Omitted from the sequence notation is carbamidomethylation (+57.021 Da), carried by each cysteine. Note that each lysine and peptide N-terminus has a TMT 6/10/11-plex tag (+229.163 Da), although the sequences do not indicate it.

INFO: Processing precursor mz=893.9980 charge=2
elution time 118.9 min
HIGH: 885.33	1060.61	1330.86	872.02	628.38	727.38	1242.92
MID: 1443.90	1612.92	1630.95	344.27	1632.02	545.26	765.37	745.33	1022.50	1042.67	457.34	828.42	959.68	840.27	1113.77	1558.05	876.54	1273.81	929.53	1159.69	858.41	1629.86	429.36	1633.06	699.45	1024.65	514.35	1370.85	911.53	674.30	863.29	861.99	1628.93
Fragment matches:
545.26	y4
674.30	y5
745.33	y6
858.41	y7
959.68	y8
1060.61	y9
1159.69	y10
1273.81	y11
1330.86	y12
1443.90	y13
344.27	b1
457.34	b2
514.35	b3
628.38	b4
828.42	b6
929.53	b7
1042.67	b8
1113.77	b9
1242.92	b10
1370.85	b11
1612.92	b13
911.53	b7-H2O
1024.65	b8-H2O
429.36	a2
699.45	a5
727.38	b5 or y6-H2O
885.33	precursor-H2O^2+
Proposed peptide: NLGNVTTLAEQLER
Probability: 0.99
Chemical formula: C73[13C]4H132N21[15N]O26; Mass error: +1.5 ppm; Cleavages seen: 12 of 13; From protein: Short-chain dehydrogenase (PAPYR_4391, A0ABQ8UKA2); Measured neutral mass: 1785.981 Da

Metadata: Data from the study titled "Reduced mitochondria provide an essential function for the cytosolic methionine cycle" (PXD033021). Source species: Paratrimastix pyriformis. Experimental condition: material: cells; tmt channels: differential centrifugation subcellular fractions (LOPIT). Peptides were generated by digestion with trypsin. How were the spectra acquired? On Orbitrap Fusion, using CID. MS2 resolution: low (0.5 m/z tolerance).